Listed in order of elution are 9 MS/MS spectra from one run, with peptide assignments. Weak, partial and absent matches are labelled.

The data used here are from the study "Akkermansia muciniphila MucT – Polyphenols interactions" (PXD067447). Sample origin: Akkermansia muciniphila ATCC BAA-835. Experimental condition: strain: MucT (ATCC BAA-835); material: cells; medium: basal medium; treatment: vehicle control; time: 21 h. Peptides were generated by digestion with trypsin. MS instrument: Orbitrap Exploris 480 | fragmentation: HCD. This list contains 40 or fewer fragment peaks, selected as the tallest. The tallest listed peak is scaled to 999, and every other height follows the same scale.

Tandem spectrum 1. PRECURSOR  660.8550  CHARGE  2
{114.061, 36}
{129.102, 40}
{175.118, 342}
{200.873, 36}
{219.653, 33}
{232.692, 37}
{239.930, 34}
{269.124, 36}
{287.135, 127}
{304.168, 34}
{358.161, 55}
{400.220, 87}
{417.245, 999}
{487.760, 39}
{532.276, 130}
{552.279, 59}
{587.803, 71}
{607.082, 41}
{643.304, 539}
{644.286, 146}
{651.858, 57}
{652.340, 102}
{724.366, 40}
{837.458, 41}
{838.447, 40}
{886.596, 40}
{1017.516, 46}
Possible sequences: unknown

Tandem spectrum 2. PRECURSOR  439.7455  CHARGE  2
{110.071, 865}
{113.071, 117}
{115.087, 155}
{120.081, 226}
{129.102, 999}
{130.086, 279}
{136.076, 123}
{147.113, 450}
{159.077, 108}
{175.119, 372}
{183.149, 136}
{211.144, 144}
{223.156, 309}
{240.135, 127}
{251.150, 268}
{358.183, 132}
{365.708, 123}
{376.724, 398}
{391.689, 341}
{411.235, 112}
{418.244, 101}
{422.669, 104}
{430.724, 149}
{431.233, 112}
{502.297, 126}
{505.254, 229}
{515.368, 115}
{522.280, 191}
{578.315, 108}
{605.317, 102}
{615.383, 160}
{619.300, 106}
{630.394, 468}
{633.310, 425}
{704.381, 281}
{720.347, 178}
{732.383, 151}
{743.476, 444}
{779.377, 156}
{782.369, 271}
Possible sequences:
* RSNFQVK | favoured
Peak labels:
y1	147.113
b3	358.183
b4	505.254
b5	633.310
b6	732.383
y1-H2O	129.102
y1-NH3	130.086
a5	605.317
a6	704.381
precursor-NH3^2+	431.233
F immonium	120.081

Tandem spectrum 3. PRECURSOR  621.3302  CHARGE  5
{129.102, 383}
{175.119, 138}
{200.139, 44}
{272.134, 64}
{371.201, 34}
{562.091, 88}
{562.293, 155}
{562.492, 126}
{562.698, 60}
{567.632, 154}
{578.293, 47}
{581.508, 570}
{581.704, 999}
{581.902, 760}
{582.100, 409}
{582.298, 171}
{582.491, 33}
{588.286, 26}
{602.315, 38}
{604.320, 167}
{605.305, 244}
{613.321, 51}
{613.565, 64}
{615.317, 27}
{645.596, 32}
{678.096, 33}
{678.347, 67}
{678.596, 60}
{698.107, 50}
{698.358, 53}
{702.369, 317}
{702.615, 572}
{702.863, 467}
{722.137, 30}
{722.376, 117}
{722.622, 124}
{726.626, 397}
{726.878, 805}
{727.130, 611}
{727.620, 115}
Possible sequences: no reliable match

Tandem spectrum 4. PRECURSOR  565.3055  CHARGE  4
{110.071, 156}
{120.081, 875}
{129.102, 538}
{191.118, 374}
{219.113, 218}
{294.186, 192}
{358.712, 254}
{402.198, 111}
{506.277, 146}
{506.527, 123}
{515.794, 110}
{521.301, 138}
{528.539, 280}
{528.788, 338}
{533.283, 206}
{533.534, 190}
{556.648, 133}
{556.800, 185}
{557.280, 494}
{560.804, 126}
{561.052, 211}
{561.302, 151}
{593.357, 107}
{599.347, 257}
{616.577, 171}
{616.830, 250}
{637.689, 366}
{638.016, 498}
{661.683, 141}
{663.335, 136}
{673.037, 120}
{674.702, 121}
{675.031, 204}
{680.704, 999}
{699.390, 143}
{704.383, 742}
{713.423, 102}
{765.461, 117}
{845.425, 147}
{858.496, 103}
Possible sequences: no reliable match

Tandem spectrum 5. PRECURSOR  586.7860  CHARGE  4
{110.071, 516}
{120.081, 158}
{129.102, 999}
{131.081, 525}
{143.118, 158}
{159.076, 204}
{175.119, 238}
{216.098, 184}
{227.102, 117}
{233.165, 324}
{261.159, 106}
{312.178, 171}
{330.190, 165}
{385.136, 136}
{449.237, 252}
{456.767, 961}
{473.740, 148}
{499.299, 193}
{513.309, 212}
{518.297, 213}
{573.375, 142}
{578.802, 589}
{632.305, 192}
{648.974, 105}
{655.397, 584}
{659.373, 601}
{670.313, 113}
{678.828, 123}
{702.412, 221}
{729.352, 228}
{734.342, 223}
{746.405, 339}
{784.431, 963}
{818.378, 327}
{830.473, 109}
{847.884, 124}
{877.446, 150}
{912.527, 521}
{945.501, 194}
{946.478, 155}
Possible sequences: unassigned

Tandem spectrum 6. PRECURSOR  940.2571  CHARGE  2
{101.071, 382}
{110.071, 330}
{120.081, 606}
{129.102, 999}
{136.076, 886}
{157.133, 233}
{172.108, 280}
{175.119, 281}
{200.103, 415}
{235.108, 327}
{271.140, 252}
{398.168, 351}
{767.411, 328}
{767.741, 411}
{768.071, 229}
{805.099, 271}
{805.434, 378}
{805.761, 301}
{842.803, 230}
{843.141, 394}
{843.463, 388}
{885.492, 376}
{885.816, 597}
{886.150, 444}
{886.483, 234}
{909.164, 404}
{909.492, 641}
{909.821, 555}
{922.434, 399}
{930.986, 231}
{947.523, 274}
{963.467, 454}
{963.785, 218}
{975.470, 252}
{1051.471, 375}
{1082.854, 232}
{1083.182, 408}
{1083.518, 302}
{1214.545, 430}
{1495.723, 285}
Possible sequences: unknown

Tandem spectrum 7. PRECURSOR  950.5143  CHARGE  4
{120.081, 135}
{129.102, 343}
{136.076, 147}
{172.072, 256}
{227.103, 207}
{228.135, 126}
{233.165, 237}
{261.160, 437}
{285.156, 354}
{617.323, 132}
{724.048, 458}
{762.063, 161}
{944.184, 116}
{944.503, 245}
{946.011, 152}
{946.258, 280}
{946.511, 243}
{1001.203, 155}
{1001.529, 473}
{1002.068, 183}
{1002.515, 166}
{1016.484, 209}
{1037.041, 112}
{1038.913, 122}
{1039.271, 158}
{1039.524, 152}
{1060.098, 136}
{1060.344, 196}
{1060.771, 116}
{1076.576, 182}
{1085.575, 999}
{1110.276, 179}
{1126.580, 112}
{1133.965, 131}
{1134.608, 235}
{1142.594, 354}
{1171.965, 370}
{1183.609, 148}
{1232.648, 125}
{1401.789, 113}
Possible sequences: unassigned

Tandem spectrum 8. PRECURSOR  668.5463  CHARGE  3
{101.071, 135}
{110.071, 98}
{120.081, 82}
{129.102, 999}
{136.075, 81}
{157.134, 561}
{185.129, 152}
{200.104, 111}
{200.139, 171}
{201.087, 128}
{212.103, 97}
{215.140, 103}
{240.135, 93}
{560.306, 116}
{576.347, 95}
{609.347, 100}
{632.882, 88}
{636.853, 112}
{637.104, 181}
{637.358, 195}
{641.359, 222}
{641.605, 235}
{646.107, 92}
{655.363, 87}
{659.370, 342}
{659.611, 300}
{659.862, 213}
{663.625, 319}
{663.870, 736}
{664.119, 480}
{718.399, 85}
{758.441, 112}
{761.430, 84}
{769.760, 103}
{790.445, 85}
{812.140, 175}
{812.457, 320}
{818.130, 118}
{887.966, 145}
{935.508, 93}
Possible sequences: no reliable match

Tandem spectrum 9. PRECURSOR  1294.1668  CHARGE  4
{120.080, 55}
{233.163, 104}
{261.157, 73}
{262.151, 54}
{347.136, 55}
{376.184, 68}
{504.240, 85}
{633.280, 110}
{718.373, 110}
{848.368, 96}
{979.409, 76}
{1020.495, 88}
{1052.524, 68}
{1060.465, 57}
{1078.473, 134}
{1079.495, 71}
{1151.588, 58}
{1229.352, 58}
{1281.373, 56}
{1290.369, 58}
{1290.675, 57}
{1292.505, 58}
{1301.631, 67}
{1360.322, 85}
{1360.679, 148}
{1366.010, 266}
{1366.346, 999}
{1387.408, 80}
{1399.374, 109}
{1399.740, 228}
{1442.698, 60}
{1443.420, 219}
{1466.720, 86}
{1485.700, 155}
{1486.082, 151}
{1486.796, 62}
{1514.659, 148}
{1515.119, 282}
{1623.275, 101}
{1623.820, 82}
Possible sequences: no peptide assigned